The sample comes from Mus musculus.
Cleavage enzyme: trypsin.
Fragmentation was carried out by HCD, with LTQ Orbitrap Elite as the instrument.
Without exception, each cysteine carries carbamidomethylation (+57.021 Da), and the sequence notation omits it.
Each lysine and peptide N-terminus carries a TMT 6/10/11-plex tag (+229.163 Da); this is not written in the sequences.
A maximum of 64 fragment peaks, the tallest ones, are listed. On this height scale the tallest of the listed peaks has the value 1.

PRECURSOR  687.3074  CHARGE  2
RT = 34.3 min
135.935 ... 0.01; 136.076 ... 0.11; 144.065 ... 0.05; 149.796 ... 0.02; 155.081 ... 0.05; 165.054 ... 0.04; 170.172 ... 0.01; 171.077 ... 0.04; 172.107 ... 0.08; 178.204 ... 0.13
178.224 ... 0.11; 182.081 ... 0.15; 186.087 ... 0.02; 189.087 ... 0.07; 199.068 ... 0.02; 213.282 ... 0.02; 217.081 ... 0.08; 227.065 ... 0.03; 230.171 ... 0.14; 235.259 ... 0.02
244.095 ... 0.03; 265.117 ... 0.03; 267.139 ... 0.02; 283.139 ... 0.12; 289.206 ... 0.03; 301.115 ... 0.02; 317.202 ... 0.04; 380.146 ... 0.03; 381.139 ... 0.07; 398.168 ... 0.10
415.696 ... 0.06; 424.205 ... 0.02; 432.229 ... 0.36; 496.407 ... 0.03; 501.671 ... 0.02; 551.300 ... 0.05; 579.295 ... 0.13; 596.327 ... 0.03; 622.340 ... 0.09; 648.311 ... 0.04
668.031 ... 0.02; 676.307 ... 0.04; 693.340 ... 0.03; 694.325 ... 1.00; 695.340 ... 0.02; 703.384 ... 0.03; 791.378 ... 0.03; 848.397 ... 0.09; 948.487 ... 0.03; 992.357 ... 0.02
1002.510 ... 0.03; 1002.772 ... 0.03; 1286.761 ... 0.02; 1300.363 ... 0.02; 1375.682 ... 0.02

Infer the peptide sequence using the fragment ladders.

Precursor: m/z 687.3074; charge: 2+; neutral mass: 1372.600 Da.

b series read N-terminus first; origin at a proton (1.007):
b1 317.202: +316.195 = S with the terminal +229.16
b2 432.229: +115.027 = D
b3 579.295: +147.066 = F
b4 694.325: +115.030 = D
b5 791.378: +97.053 = P
b6 848.397: +57.019 = G
From the last b ion to the whole peptide (MH+, less water): 507.20 = a gap of unknown composition

Combined: SDFDPG[gap 507.20]. These steps give only the mass of each gap.

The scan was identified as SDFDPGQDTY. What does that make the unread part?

QDTY accounts for the 507.20 gap (calc. 507.197).
The whole peptide comes to 1372.599 Da, against 1372.600 measured.

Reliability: 99%
Peaks accounted for: 136.076 is immonium Y, 155.081 is int PG, 182.081 is y1, 186.087 is int GQ, 189.087 is int DT-28, 217.081 is int DT, 230.171 is cleaved tag, 244.095 is int QD, 265.117 is y2-18, 283.139 is int PGQ, 289.206 is a1, 301.115 is int GQD, 317.202 is b1, 380.146 is y3-18, 398.168 is int DPGQ, 432.229 is b2, 551.300 is a3, 579.295 is b3, 694.325 is b4, 791.378 is b5, 848.397 is b6